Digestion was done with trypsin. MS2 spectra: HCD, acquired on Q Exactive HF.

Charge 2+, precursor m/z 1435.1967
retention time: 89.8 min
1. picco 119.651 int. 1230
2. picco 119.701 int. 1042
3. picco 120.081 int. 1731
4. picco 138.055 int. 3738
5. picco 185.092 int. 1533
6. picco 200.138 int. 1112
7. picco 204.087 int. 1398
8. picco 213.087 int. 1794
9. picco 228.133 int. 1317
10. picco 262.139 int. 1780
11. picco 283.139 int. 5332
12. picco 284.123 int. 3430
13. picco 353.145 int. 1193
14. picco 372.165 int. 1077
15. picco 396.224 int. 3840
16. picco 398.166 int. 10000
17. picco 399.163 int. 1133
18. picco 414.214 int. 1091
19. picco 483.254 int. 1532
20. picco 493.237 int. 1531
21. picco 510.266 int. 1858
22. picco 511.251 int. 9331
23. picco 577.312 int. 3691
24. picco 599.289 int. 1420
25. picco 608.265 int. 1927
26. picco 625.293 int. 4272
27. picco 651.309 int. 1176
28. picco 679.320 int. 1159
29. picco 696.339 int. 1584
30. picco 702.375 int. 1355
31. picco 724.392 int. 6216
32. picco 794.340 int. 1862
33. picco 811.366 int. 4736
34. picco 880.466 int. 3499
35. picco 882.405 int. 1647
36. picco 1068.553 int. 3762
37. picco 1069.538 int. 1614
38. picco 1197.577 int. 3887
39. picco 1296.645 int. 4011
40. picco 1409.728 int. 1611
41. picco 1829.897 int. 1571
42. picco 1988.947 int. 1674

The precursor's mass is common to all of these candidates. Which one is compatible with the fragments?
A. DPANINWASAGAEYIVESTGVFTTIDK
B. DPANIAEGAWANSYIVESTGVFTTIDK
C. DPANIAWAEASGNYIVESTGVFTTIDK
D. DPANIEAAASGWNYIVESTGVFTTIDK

Select A (DPANINWASAGAEYIVESTGVFTTIDK).

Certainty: almost certain, 99%
Ions assigned: [(398.166, "b4"), (511.251, "b5"), (724.392, "y6"), (283.139, "internal-PAN"), (811.366, "b7"), (625.293, "b6"), (1296.645, "y12"), (1197.577, "y11"), (396.224, "internal-PANI"), (1068.553, "y10"), (577.312, "y5"), (880.466, "y8"), (284.123, "b3"), (608.265, "b6-NH3"), (794.340, "b7-NH3"), (510.266, "internal-PANIN"), (213.087, "b2"), (262.139, "y2"), (120.081, "immonium F"), (882.405, "b8"), (1409.728, "y13"), (696.339, "internal-PANINW"), (1829.897, "y17"), (185.092, "a2"), (483.254, "a5"), (493.237, "b5-H2O"), (228.133, "internal-NI"), (200.138, "internal-NI-CO"), (414.214, "internal-INW"), (372.165, "internal-NWA")]